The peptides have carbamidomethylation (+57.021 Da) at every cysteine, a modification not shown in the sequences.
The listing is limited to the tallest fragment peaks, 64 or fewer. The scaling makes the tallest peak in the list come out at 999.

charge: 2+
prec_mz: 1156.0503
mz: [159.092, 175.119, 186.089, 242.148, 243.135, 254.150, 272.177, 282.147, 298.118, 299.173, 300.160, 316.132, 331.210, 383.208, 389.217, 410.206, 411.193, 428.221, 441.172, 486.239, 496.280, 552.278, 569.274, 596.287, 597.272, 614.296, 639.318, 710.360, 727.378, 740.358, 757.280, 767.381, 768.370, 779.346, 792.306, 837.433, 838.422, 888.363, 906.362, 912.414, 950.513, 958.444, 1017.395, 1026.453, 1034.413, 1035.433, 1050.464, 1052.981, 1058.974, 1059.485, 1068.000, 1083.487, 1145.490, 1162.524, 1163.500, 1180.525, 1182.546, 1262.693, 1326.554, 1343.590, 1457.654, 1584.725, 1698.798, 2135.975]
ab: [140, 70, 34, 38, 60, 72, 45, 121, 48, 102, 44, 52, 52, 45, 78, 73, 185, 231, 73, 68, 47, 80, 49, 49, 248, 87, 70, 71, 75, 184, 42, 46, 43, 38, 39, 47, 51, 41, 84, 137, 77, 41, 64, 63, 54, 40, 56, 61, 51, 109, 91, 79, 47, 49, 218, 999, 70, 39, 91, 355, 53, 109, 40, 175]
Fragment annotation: 1180.525 = y11, 1343.590 = y12, 597.272 = b5-NH3, 428.221 = b4, 1163.500 = y11-NH3, 411.193 = b4-NH3, 740.358 = y6, 159.092 = immonium W, 912.414 = y8, 282.147 = b3-NH3, 1584.725 = y15, 299.173 = b3, 1326.554 = y12-NH3, 614.296 = b5, 552.278 = y4, 1083.487 = y10, 389.217 = y3, 950.513 = b9-H2O, 727.378 = b6, 410.206 = b4-H2O, 441.172 = int. PGNGD, 710.360 = b6-NH3, 639.318 = y5, 486.239 = int. GLEW, 1026.453 = y9, 243.135 = int. LE, 316.132 = int. EW, 838.422 = b8-NH3, 1162.524 = y11-H2O, 596.287 = b5-H2O, 298.118 = int. EW-H2O, 837.433 = b8-H2O, 767.381 = b7-NH3, 186.089 = b2
Shortlist:
* QGLEWIGAIYPGNGDTSYNQK 0.99
Modifications: none
Molecular formula: C103H151N27O34
Theoretical neutral mass: 2310.0917 Da
Intensity explained: 72%
Backbone bonds with an ion: 14 of 20
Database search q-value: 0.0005
Protein: Immunoglobulin heavy variable V1-12 (Ighv1-12, A0A0A6YXJ9)
Residues: 62-82
Organism: Mus musculus
Order taken from the database: Q1-G2, G7-I9, G14-D15, N19-K21

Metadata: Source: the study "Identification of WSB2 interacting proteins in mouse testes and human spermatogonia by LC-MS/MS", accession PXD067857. Organisms in this study: Homo sapiens and Mus musculus. Conditions of this sample: material: testis lysate; treatment: control IgG pull-down. The proteins were cleaved with trypsin. Instrument | Orbitrap Fusion Lumos. The software merged each recognised isotope cluster into one peak at charge 1.